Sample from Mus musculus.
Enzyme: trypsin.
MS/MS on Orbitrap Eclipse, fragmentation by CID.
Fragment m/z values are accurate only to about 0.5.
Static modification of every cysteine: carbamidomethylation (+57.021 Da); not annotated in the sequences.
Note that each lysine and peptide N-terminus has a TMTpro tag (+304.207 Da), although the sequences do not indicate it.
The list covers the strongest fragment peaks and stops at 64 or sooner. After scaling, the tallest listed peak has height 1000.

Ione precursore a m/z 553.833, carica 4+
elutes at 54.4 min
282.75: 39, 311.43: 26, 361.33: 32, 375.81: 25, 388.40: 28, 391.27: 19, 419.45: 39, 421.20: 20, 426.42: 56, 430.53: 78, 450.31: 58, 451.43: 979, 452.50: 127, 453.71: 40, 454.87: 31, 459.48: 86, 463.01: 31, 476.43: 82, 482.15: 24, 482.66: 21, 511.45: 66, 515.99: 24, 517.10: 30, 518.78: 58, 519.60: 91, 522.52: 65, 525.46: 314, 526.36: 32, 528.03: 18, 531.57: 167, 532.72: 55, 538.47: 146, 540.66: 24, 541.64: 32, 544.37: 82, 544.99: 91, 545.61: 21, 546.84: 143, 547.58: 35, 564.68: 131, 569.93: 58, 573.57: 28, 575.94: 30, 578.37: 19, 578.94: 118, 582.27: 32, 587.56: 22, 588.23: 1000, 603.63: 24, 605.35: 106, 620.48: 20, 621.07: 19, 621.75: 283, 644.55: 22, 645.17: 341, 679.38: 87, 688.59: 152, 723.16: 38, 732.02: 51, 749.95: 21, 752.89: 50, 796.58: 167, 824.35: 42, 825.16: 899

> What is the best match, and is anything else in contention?
NKGPSPVSSEGIK (confident, 99%)

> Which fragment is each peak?
451.43  y1 +K
564.68  y2 +I
621.75  y3 +G
463.01  y6 2+ +SSE
645.17  b7 2+
688.59  b8 2+ +S
796.58  b10 2+ +SE
825.16  b11 2+ +G
452.50  y1 M+1

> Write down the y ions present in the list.
y1, y2, y3 and y6.